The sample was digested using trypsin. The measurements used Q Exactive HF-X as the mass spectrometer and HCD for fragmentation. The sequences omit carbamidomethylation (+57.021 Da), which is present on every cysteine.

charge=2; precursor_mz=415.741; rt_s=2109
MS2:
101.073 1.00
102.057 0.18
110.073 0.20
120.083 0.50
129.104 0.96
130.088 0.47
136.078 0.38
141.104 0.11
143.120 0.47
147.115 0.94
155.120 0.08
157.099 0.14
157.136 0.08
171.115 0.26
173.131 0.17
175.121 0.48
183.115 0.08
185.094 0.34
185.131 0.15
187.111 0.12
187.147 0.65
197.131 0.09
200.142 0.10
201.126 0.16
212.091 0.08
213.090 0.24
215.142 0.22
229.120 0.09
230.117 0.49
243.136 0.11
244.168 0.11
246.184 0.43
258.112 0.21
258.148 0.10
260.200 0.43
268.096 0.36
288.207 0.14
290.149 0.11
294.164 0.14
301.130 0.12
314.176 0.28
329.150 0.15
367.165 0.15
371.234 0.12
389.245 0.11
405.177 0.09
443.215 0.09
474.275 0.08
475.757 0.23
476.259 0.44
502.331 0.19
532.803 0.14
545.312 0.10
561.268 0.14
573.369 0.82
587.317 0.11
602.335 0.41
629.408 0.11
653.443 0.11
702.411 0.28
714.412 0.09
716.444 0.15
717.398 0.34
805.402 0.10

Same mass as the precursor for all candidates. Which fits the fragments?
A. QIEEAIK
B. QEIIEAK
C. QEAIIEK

C, namely QEAIIEK. Matched b and y ion counts: 3 for A, 4 for B and 7 for C.

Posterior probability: 95%
Peak labels:
ion	m/z
a1	101.073
imm(E)	102.057
y1-H2O	129.104
y1-NH3	130.088
y1	147.115
a2	230.117
b2	258.112
y2-H2O	258.148
internal EAI	314.176
b3	329.150
y3-H2O	371.234
y3	389.245
y4	502.331
y5	573.369
y6	702.411